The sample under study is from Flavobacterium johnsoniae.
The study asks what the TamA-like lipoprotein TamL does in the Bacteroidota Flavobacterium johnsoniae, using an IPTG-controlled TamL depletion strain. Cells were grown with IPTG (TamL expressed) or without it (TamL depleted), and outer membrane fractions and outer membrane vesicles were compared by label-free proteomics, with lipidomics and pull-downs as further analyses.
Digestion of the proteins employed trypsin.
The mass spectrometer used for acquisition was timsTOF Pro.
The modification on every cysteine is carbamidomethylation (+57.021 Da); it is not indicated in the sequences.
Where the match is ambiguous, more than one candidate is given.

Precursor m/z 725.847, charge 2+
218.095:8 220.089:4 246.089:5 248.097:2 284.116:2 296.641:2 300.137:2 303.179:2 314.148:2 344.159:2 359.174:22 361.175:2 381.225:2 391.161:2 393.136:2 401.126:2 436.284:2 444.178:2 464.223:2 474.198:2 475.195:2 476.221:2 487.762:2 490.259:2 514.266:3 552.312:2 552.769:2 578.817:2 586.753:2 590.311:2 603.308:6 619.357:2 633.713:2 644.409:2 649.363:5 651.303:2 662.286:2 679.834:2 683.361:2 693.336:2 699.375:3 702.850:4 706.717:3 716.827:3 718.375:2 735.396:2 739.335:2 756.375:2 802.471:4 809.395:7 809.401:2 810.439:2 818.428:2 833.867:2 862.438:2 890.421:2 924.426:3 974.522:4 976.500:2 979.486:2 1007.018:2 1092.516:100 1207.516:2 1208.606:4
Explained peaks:
m/z 218.095: a2
m/z 246.089: b2
m/z 359.174: b3
m/z 552.312: y4
m/z 603.308: y10^2
m/z 649.363: y5
m/z 716.827: parent-18^2
m/z 809.395: y6
m/z 924.426: y7
m/z 1092.516: y9
Call: NMIPADCPYTIR (99%)
Chemical formula: C62H99N17O19S2; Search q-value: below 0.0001; Protein: Polyribonucleotide nucleotidyltransferase (pnp, A5FJZ1)